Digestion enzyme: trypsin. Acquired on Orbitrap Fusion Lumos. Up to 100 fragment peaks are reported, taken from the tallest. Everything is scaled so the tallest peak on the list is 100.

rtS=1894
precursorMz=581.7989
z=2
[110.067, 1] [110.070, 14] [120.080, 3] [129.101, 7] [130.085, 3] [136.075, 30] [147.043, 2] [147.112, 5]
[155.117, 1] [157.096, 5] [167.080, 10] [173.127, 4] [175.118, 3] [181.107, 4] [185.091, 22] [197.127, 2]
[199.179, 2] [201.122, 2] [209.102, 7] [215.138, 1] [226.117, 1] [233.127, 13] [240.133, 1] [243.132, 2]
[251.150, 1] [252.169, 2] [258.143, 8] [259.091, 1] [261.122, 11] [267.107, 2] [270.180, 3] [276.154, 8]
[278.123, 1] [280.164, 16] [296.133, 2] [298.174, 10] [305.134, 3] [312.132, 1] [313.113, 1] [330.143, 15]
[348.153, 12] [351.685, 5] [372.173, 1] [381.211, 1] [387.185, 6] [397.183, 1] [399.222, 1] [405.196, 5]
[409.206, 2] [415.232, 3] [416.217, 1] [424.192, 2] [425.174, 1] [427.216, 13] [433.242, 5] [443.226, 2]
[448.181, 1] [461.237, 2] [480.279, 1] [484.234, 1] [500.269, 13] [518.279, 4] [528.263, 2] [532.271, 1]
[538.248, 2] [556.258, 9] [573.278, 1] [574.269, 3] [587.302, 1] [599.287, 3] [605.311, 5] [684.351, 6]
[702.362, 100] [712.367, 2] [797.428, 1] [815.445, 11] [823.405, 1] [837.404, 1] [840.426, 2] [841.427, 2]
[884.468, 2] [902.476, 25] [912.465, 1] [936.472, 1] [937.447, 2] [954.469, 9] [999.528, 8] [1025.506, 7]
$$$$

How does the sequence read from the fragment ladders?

A neutral mass of 1161.583 Da follows from the precursor at m/z 581.7989 with charge 2+.

y-ion series, C-terminus onward, starting at 19.018 (water plus a proton):
y1 147.112: +128.094 = K
y2 276.154: +129.042 = E
y3 405.196: +129.042 = E
y4 518.279: +113.083 = L/I
y5 605.311: +87.032 = S
y6 702.362: +97.051 = P
y7 815.445: +113.083 = L/I
y8 902.476: +87.031 = S
y9 999.528: +97.052 = P
Last y ion to MH+: 163.06 = Y

We read the b series from the N-terminus, starting from a proton (1.007):
b2 261.122: +260.115 = a gap that may be L/I + M(+15.99), or P + Y (this step gives no order)
b3 348.153: +87.031 = S
b4 461.237: +113.084 = L/I

This spectrum was matched to YPSIPSIEEK, which has a computed mass of 1161.592 Da. Caveat: nothing in these steps tells L from I.

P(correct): 99%
Interpreted peaks: y1-H2O = 129.101 | y1-NH3 = 130.085 | immonium Y = 136.075 | y1 = 147.112 | internal PS-CO = 157.096 | internal PS-H2O = 167.080 | internal SI-CO = 173.127 | internal PS = 185.091 | internal SI = 201.122 | internal IE-CO = 215.138 | a2 = 233.127 | internal IE = 243.132 | y2-H2O = 258.143 | internal EE = 259.091 | b2 = 261.122 | y2 = 276.154 | internal PSI-H2O = 280.164 | internal PSI = 298.174 | b3-H2O = 330.143 | b3 = 348.153 | y6^2 = 351.685 | internal IEE = 372.173 | y3-H2O = 387.185 | y7-H2O^2 = 399.222 | y3 = 405.196 | internal PSIE = 427.216 | a4 = 433.242 | b4-H2O = 443.226 | b4 = 461.237 | y9^2 = 500.269 | y4 = 518.279 | internal PSIEE = 556.258 | y5-H2O = 587.302 | y5 = 605.311 | y6-H2O = 684.351 | y6 = 702.362 | y7-H2O = 797.428 | y7 = 815.445 | y8-H2O = 884.468 | y8 = 902.476 | y9 = 999.528